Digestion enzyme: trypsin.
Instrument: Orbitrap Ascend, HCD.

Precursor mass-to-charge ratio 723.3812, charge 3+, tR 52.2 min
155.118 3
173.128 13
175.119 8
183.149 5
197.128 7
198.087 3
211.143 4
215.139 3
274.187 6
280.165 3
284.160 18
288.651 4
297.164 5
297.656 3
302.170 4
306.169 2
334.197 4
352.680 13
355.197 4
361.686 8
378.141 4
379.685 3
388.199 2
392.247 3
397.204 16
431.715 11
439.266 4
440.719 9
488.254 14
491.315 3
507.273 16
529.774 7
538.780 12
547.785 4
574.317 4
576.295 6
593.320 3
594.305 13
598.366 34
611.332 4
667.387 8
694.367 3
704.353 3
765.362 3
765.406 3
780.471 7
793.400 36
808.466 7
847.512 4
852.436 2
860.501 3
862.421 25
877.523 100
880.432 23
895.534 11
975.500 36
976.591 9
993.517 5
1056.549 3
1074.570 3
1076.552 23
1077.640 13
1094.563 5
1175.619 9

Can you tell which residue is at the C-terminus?
R, that is, arginine.

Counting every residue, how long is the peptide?
Length: 17 residues.

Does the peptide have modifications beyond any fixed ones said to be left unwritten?
Yes. What should be reported: a TMTpro tag on the N-terminus and phosphorylation on S12.

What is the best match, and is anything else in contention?
[TMTpro]-SDSQASLTVPLS[Phospho]PQVVR
Reliability: 0.99

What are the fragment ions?
175.12  y1
183.15  int(PL-CO)
197.13  int(VP)
211.14  int(PL)
215.14  int(LT)
274.19  y2
284.16  int(SLT-H2O)
302.17  int(SLT)
334.20  y6-H3PO4^2
378.14  int(PLS[Phospho])
392.25  b1
439.27  y8-H3PO4^2
488.25  y8^2
507.27  b2
576.30  b3-H2O
594.31  b3
598.37  y5
667.39  y6-H3PO4
704.35  b4-H2O
765.36  y6
765.41  a5
780.47  y7-H3PO4
793.40  b5
852.44  a6
862.42  b6-H2O
877.52  y8-H3PO4
880.43  b6
975.50  y8
976.59  y9-H3PO4
993.52  b7
1056.55  y9-H2O
1074.57  y9
1076.55  b8-H2O
1077.64  y10-H3PO4
1094.56  b8
1175.62  y10

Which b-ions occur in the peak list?
b1, b2, b3, b5, b6, b7 and b8.

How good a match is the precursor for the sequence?
The error is +0.3 ppm, given a calculated m/z of 723.3810.